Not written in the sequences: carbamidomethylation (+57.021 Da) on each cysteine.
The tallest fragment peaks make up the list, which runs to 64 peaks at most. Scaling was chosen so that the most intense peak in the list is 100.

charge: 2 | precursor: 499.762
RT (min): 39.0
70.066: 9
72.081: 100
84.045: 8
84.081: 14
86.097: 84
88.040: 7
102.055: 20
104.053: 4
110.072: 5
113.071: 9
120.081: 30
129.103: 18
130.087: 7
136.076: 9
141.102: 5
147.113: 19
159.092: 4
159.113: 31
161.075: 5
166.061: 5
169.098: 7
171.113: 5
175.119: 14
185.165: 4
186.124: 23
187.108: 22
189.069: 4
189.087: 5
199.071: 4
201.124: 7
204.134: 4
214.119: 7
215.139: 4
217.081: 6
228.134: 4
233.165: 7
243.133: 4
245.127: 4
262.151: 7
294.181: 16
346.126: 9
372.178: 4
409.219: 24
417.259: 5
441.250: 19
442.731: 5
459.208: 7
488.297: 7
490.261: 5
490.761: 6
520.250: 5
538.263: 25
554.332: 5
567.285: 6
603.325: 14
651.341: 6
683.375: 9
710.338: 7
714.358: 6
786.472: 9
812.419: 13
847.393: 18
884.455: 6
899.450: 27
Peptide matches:
- VSEEIFFK (prob. 0.99)
Modified residues: none; Chemical formula: C48H71N9O14; Matched intensity: 62%; Bond coverage: 7 of 7; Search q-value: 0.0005; Order taken from the database: none
Identified fragments: 147.113: y1, 294.181: y2, 441.250: y3, 554.332: y4, 683.375: y5, 812.419: y6, 899.450: y7, 187.108: b2, 129.103: y1-H2O, 130.087: y1-NH3, 169.098: b2-H2O, 159.113: a2, 490.761: parent-H2O 2+, 189.087: int SE-CO, 199.071: int SE-H2O, 215.139: int EI-CO, 217.081: int SE, 243.133: int EI, 346.126: int SEE, 372.178: int EEI, 459.208: int SEEI, 72.081: V immonium, 84.045: E-H2O immonium, 84.081: K-NH3 immonium, 86.097: L/I immonium, 102.055: E immonium, 120.081: F immonium

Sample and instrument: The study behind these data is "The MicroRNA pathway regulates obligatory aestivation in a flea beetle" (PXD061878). Organism(s): Psylliodes chrysocephalus. Proteolysis was carried out with trypsin. For these measurements the instrument was Q Exactive and fragmentation was done by HCD.